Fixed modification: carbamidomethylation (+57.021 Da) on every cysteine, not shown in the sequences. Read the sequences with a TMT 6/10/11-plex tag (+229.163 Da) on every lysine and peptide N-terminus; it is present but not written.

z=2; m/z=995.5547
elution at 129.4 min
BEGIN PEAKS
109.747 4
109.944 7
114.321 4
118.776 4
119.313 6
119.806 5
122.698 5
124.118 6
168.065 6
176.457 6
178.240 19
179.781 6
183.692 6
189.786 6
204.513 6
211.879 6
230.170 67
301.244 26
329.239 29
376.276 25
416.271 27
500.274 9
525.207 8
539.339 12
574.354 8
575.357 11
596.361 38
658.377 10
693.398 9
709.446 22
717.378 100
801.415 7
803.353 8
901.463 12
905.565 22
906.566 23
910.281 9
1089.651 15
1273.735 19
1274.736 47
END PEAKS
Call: VSWDPSPSPVLGYK - 99%
Modified residues: only the fixed ones
Formula: C88[13C]8H146N18[15N]2O25
Calculated monoisotopic mass: 1989.0977 Da
Mass error: -1.4 ppm
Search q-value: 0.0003
Residues whose order the peaks leave open: W3-D4, P5-S6, P7-S8, P9-V10
Annotation: intact tag at 230.170, a1 at 301.244, b1 at 329.239, y1 at 376.276, b2 at 416.271, y2 at 539.339, a3 at 574.354, y3 at 596.361, y4 at 709.446, b4 at 717.378, b6 at 901.463, y6 at 905.565, y6 iso1 at 906.566, y8 at 1089.651, y10 at 1273.735

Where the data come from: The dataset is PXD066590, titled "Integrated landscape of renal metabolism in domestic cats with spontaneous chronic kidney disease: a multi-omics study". The sample is from Felis catus. Sample conditions: material: kidney medulla. Digestion: trypsin. The experiment used Orbitrap Fusion Lumos as its mass spectrometer.